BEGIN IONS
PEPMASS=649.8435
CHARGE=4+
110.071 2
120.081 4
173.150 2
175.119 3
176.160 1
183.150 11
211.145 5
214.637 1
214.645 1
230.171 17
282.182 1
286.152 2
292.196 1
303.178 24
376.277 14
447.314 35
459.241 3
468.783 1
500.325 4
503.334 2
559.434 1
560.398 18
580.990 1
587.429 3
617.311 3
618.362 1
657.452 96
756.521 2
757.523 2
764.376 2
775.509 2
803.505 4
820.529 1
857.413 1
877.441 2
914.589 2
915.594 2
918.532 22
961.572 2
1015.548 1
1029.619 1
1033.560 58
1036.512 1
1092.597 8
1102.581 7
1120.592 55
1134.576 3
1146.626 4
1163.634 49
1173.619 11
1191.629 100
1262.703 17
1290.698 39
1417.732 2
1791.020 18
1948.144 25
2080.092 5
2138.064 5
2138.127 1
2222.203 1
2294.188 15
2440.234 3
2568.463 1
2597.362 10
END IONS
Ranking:
1. (+229.16)-NDGTFIGYK(+229.16)ERPQDVDQR (prob. 0.90)
Modifications: a TMT 6/10/11-plex tag on the N-terminus and a TMT 6/10/11-plex tag on K9 | Elemental formula: C107[13C]8H180N30[15N]2O36 | Share of listed intensity explained: 11% | Bond coverage: 7 of 17 | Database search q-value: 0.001 | Protein: RAC-alpha serine/threonine-protein kinase (AKT1, P31749) | Species: Homo sapiens | Observed mass: 2595.345 Da | Order not fixed by the main ion series: N1-D2, G3-T4, I6-R11, P12-D14, V15-D16
Fragment annotation: y2 303.178, tag ion 230.171, b16 2294.188, b14 2080.092, imm(F) 120.081, b4 617.311, y1 175.119, b2 459.241, y2-NH3 286.152, b5 764.376, y7 857.413, y16 2138.127

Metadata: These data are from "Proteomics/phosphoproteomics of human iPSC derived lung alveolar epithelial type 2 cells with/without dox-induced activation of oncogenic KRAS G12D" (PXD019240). Organism: Homo sapiens. Sample conditions: strain: iPSC line with NKX2-1 GFP and SFTPC tdTomato reporters; material: iPSC-derived alveolar epithelial type 2 cells; genotype: doxycycline-inducible KRAS G12D in AAVS1; extract: whole proteome; tmt mix: doxycycline vs vehicle. Digestion: trypsin. Analysis was carried out on Q Exactive HF-X. Fragment m/z values are singly charged equivalents where a charge could be assigned, and as recorded otherwise.